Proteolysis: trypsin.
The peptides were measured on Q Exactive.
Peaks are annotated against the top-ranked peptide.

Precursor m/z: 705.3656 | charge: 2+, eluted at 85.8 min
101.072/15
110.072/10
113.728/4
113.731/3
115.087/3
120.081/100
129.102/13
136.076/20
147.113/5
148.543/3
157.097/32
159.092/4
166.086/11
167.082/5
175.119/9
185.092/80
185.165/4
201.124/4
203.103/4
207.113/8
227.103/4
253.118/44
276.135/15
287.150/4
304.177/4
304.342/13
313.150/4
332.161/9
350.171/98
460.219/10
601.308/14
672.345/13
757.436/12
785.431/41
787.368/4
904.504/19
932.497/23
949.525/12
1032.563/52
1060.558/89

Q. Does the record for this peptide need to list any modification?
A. No.

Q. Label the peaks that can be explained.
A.
* 166.086 = y1 +F
* 253.118 = y2 +S
* 350.171 = y3 +P
* 304.177 = b2 +FR
* 601.308 = b5 +APE
* 672.345 = b6 +A
* 785.431 = b7 +L
* 932.497 = b8 +F
* 1060.558 = b9 +Q
* 332.161 = y3-H2O
* 460.219 = y4-H2O
* 287.150 = b2-NH3
* 757.436 = a7
* 904.504 = a8
* 1032.563 = a9
* 157.097 = int. PS-CO
* 167.082 = int. PS-H2O
* 185.092 = int. PS
* 227.103 = int. PE
* 276.135 = int. FQ
* 313.150 = int. QPS
* 101.072 = immonium Q
* 120.081 = immonium F

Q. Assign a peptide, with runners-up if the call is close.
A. FRAPEALFQPSF
Confidence in the match: 99%
Next best: -

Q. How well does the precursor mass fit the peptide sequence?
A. Theory gives m/z 705.3642; the error is then +1.9 ppm.

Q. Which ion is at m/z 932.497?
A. mz=932.497; ion=b8; description=the first 8 residues (FRAPEALF), charge 1+

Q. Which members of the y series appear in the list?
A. y1, y2 and y3.

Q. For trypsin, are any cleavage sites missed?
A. 1, after R2.